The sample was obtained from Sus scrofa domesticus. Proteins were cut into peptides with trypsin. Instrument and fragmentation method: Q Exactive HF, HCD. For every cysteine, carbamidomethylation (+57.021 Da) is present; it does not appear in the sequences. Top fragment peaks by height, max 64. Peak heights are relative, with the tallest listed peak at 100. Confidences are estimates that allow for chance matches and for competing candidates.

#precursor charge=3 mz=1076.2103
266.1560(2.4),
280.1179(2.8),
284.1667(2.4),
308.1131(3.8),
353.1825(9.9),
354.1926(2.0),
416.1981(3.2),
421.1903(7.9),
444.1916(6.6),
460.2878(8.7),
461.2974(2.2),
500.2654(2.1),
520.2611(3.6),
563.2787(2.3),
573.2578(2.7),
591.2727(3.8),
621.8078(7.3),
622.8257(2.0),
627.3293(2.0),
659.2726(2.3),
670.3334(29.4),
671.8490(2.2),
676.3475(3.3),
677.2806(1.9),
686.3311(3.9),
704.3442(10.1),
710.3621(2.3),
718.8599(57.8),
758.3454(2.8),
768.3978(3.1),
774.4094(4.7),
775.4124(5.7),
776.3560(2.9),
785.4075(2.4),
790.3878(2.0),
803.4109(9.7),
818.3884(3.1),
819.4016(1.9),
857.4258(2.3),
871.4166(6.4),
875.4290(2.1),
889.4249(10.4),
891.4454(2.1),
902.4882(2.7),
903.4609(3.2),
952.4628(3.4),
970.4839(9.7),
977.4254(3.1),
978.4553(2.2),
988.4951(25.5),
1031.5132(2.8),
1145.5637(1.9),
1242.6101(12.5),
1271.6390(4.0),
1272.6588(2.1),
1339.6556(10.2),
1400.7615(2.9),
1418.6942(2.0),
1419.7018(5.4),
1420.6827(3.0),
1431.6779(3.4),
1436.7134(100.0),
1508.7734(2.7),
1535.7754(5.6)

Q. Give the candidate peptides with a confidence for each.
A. VLSSSGSEAAVPSVCFLVPPPNQEAQDAITR (firm)

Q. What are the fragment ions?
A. 1436.7134 is y13, 718.8599 is y13++, 670.3334 is y12++, 988.4951 is b11, 1242.6101 is y11, 889.4249 is b10, 1339.6556 is y12, 704.3442 is int. PSVCFL, 970.4839 is b11-H2O, 460.2878 is y4, 421.1903 is int. CFL, 621.8078 is y11++, 444.1916 is int. PSVC, 871.4166 is b10-H2O, 1535.7754 is y14, 774.4094 is y7, 1271.6390 is b14, 520.2611 is int. VCFL, 1431.6779 is b15, 903.4609 is y8, 818.3884 is b9, 768.3978 is y14++, 1031.5132 is y9, 1418.6942 is y13-H2O, 1145.5637 is y10

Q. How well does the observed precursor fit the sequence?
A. The calculated m/z comes out at 1076.2065, for an error of +3.6 ppm.